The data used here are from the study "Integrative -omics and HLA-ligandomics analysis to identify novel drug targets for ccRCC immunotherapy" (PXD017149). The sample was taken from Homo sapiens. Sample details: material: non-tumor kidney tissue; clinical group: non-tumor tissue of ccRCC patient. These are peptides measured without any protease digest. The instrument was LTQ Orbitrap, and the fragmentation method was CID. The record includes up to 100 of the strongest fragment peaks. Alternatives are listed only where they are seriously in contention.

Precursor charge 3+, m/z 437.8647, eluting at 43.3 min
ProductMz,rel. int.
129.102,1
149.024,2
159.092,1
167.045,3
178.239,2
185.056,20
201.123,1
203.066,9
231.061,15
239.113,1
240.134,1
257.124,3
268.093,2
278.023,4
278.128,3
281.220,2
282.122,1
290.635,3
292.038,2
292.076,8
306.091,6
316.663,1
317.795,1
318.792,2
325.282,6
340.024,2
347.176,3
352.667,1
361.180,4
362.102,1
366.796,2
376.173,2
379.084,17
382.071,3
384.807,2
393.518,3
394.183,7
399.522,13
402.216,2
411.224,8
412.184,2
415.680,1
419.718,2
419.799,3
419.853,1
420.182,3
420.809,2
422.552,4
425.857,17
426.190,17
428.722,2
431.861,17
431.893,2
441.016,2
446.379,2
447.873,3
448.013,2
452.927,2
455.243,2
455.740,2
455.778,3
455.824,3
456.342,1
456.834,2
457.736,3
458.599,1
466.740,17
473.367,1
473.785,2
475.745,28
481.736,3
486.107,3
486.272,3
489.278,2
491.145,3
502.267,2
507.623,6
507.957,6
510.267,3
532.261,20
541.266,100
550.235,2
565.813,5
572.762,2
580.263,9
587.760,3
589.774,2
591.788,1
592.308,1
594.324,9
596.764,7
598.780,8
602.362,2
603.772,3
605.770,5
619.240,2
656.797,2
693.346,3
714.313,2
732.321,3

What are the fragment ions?
159.092 [immonium W] | 203.066 [a2] | 231.061 [b2] | 239.113 [y2-H2O] | 257.124 [y2] | 290.635 [y4(2+)] | 347.176 [y5(2+)] | 361.180 [y8(3+)] | 362.102 [b3] | 376.173 [y3-H2O] | 394.183 [y3] | 399.522 [y9(3+)] | 402.216 [y6-H2O(2+)] | 411.224 [y6(2+)] | 431.861 [p-H2O(3+)] | 466.740 [y7-H2O(2+)] | 475.745 [y7(2+)] | 491.145 [b4] | 502.267 [internal-MEKI] | 532.261 [y8-H2O(2+)] | 541.266 [y8(2+)] | 580.263 [y4] | 587.760 [b9-H2O(2+)] | 589.774 [y9-H2O(2+)] | 596.764 [b9(2+)] | 598.780 [y9(2+)] | 619.240 [b5] | 693.346 [y5] | 714.313 [b6-H2O] | 732.321 [b6]

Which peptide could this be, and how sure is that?
DDMEKIWHHT
Estimated confidence: 99%